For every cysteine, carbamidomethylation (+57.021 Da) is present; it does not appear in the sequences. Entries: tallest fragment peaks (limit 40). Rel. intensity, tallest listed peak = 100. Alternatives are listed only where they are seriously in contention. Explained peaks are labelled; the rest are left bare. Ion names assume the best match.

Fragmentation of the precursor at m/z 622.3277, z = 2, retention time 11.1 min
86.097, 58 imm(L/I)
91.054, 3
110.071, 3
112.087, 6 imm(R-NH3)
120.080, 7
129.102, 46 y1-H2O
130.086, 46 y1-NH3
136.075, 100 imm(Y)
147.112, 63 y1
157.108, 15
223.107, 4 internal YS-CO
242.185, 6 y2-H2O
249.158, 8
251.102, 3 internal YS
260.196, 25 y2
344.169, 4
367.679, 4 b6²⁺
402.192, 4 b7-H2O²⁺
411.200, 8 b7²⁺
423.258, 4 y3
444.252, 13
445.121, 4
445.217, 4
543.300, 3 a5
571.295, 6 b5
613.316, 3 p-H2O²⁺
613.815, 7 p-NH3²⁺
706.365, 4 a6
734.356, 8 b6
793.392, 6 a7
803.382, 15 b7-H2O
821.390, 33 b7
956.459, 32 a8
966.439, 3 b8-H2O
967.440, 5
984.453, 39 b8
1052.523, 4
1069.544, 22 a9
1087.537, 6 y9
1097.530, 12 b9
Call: RPPGYYSYLK
Certainty: 99%
Other contenders: none
Modified residues: none
Elemental formula: C60H86N14O15
Intensity explained: 89%
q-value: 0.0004
Protein: Ubiquitin carboxyl-terminal hydrolase 10 (USP10, Q14694)
Measured neutral mass: 1242.641 Da
Order taken from the database: P2-Y5

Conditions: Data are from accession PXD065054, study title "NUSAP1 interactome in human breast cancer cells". The sample under study is from Homo sapiens. The sample: strain: MDA-MB-231; material: cell lysate; genotype: stable Flag-NUSAP1 expression; health: triple-negative breast cancer; treatment: MG132; dose: 10 µM; time: 6 h; extract: anti-Flag immunoprecipitation. Enzyme used for proteolysis: trypsin. Mass spectrometer Q Exactive HF, fragmentation HCD.